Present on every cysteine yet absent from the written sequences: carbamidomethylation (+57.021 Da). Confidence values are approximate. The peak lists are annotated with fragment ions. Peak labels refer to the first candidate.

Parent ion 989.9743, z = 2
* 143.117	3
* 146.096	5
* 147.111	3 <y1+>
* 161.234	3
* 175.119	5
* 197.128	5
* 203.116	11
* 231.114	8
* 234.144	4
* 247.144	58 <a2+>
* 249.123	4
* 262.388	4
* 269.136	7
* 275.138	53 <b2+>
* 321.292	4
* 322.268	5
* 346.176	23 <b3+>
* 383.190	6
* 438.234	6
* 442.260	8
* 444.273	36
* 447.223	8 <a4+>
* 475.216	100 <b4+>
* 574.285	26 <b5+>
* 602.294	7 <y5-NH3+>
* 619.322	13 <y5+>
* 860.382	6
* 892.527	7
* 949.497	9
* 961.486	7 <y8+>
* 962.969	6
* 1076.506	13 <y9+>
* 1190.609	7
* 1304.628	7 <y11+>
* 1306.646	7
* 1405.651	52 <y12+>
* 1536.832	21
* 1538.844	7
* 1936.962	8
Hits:
  (+26)-TFAEVTDLDNEVNNMLK - 0.85
Cleavages seen: 9 of 16; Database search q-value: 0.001; Protein match: Laminin subunit gamma-1 (LAMC1, P11047); Protein positions: 1450-1466; Neutral mass: 1977.934 Da; Order not shown by the fragments: T1-F2, D7-L8, N10-V12, N13-L16

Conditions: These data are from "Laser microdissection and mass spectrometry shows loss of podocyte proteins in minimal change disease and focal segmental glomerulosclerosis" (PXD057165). The origin of the sample is Homo sapiens. Peptides were generated by digestion with trypsin. Data acquired on Q Exactive.